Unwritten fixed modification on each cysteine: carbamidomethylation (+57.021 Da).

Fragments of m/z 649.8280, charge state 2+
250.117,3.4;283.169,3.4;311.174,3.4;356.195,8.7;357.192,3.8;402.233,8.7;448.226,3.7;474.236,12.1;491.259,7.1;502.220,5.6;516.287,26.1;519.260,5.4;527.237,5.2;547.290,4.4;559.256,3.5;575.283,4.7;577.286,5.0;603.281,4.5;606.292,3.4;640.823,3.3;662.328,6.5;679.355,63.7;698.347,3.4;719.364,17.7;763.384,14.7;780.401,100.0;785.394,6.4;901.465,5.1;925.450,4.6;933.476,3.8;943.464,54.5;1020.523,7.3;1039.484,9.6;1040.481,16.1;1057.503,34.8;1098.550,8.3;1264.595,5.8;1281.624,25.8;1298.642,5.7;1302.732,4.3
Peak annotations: b4 356.195; a5 491.259; b5-NH3 502.220; y4 516.287; b5 519.260; y9-NH3 2+ 577.286; b6-NH3 603.281; precursor-H2O 2+ 640.823; y5-NH3 662.328; y5 679.355; y6-NH3 763.384; y6 780.401; y7-H2O 925.450; y7 943.464; y8-H2O 1039.484; y8-NH3 1040.481; y8 1057.503; precursor 1298.642
First choice: AGLNYTYNNLR
Posterior probability: 0.99
PTMs: none
Elemental formula: C57H87N17O18
Precursor mass error: -0.0 ppm
Matched intensity: 72%
Bonds covered: 5 of 10
Neutral mass: 1297.641 Da
Peptide ends: one end was not made by the enzyme

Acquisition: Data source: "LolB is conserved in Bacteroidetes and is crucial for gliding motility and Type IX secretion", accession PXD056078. Sample organism: Flavobacterium johnsoniae. Peptides were generated by digestion with trypsin. The experiment used timsTOF Pro as its mass spectrometer.